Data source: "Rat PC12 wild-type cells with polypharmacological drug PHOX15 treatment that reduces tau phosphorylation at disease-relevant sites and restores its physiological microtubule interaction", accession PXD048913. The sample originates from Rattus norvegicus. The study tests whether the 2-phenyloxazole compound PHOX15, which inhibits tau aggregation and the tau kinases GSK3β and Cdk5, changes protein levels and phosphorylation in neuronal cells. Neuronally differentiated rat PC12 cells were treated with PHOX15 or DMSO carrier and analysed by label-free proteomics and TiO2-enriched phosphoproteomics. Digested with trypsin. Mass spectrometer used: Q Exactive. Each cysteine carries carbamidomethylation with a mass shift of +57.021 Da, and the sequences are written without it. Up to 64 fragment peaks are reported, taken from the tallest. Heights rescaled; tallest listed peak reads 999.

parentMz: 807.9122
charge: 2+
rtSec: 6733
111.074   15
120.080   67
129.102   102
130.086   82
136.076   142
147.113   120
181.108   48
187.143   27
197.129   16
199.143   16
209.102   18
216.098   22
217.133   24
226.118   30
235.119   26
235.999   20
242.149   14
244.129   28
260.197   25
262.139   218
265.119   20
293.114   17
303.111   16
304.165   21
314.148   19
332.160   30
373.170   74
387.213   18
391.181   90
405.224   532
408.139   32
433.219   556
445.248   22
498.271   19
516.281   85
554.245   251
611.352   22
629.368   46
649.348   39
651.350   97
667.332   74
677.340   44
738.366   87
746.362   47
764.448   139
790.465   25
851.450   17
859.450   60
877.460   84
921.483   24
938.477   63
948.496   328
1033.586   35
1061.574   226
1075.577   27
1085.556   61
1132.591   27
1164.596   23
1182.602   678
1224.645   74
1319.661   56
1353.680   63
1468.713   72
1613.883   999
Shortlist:
* (-17.03)-QLAHPFSLAIYEDK 99%
Modified residues: cyclisation to pyroglutamate on the N-terminus; Elemental formula: C76H111N17O22; Theoretical neutral mass: 1613.8090 Da; Precursor error: +0.5 ppm; Intensity explained: 74%; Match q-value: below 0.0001; Protein match: Low-density lipoprotein receptor (Ldlr, P35952); Protein positions: 604-617; Organism: Rattus norvegicus; Residues whose order the peaks leave open: Q1-A3
Ions assigned: 147.113: y1 | 262.139: y2 | 391.181: y3 | 554.245: y4 | 667.332: y5 | 738.366: y6 | 851.450: y7 | 938.477: y8 | 1085.556: y9 | 1182.602: y10 | 1319.661: y11 | 433.219: b4 | 677.340: b6 | 877.460: b8 | 948.496: b9 | 1061.574: b10 | 1224.645: b11 | 1353.680: b12 | 1468.713: b13 | 129.102: y1-18 | 130.086: y1-17 | 244.129: y2-18 | 373.170: y3-18 | 1164.596: y10-18 | 746.362: b7-18 | 859.450: b8-18 | 197.129: a2 | 405.224: a4 | 649.348: a6 | 1033.586: a10 | 181.108: int. AH-28 | 209.102: int. AH | 235.119: int. HP | 265.119: int. YE-28 | 293.114: int. YE | 314.148: int. PFS-18 | 332.160: int. PFS | 408.139: int. YED | 516.281: int. PFSLA | 629.368: int. PFSLAI | 120.080: imm F | 136.076: imm Y